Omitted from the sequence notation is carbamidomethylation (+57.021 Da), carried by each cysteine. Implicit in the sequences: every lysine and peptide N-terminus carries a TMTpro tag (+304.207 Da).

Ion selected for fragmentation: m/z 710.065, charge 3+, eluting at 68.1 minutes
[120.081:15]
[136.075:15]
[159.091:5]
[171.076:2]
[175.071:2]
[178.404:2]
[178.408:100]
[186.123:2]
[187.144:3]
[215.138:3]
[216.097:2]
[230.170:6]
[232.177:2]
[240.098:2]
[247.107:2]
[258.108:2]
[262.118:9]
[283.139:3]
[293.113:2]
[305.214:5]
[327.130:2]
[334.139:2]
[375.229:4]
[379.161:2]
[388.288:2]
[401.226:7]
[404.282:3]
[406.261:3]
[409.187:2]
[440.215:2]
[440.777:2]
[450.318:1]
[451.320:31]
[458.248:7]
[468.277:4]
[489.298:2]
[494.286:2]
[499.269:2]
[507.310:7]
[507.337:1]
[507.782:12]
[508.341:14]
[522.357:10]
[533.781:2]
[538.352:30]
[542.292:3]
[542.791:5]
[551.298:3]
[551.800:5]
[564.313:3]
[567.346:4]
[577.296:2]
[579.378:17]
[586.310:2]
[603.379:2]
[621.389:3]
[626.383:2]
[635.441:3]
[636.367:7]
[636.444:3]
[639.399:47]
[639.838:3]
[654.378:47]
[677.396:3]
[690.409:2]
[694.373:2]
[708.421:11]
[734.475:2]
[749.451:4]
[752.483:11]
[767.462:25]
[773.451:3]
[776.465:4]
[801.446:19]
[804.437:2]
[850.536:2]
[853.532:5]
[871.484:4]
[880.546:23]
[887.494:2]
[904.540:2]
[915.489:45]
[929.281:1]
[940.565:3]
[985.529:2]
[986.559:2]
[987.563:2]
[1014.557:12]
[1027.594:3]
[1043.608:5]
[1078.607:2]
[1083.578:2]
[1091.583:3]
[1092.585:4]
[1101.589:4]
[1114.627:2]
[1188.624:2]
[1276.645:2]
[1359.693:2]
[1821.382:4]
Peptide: TTFFNVSSSTLTSK [secure]
Mods: only the fixed ones
Elemental formula: C83[13C]14H156N18[15N]4O30
Calculated mass: 2127.1709 Da
Order taken from the database: none
Ions assigned: 451.32 [y1] | 538.35 [y2] | 639.40 [y3] | 752.48 [y4] | 853.53 [y5] | 940.57 [y6] | 1027.59 [y7] | 1114.63 [y8] | 406.26 [b1] | 507.31 [b2] | 654.38 [b3] | 801.45 [b4] | 915.49 [b5] | 1014.56 [b6] | 1101.59 [b7] | 1188.62 [b8] | 621.39 [y3-18] | 734.48 [y4-18] | 489.30 [b2-18] | 636.37 [b3-18] | 1083.58 [b7-18] | 626.38 [a3] | 773.45 [a4] | 887.49 [a5] | 986.56 [a6] | 175.07 [internal SS] | 187.14 [internal TL-28] | 215.14 [internal TL] | 262.12 [internal FN] | 409.19 [internal FFN] | 120.08 [immonium F] | 305.21 [intact tag] | 987.56 [a6 isotope]

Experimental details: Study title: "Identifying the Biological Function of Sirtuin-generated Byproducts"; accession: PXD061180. Organism: Homo sapiens. Experimental condition: strain: HCT116; material: cell lysate; extract: soluble fraction after 48-58 °C heat gradient; multiplexed treatments: water control, O-acetyl-ADP-ribose, ADP-ribose, nicotinamide, NAD, AMP (1 mM each). Enzyme: trypsin. Setup: Orbitrap Fusion Lumos, HCD.